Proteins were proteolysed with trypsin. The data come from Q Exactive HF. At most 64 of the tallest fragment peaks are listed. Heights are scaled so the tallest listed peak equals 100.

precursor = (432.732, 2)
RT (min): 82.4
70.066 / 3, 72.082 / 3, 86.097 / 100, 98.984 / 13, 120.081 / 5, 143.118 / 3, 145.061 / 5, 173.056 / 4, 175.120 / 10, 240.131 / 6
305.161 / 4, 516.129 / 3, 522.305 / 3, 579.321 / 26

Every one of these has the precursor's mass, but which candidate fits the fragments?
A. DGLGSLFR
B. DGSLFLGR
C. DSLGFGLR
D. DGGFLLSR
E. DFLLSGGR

The answer is A. b and y ions matched to peaks: 4 for A, 2 for B, 1 for C, 2 for D and 1 for E.

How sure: 99%
Peak assignments: 175.120 (y1); 522.305 (y4); 579.321 (y5); 173.056 (b2); 305.161 (y2-NH3); 145.061 (a2); 86.097 (L/I immonium); 120.081 (F immonium)